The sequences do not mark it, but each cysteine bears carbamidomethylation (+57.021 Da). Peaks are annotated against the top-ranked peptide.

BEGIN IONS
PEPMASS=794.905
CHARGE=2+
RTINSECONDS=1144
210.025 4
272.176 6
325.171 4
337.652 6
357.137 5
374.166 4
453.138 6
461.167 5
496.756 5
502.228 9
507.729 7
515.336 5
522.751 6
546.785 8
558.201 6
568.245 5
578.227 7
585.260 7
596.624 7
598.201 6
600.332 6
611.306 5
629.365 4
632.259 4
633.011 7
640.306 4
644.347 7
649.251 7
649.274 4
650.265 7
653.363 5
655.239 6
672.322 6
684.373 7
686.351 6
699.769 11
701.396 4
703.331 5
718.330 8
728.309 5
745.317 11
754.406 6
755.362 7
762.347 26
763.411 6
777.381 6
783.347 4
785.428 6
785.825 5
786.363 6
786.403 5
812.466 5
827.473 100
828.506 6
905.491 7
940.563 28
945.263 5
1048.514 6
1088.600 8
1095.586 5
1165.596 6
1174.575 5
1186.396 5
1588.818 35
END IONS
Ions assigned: 357.137 b4-NH3; 374.166 b4; 502.228 b5; 515.336 y4; 585.260 b6-CH4SO; 629.365 y5; 649.251 b6; 653.363 internal-PTNVQL; 745.317 b7-NH3; 762.347 b7; 786.403 precursor-NH3 2+; 827.473 y7; 940.563 y8; 1588.818 precursor
Candidates, best first:
  TSNAQM[+15.9949]LPTNVQLR [0.90]
Calculated monoisotopic mass: 1587.8039 Da; Share of listed intensity explained: 46%; Cleavages seen: 6 of 13; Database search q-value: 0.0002; Order not fixed by the main ion series: T1-A4, P8-T9, V11-R14

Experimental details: Sample origin: Nicotiana benthamiana. Experimental condition: material: leaf; treatment: TurboID-EYFP-p14 (bait); extract: streptavidin enrichment of biotinylated proteins; dose: 200 µM biotin; time: 40 h post-infiltration plus 6 h biotin; method: timsTOF Pro 2, DDA. Enzyme: trypsin.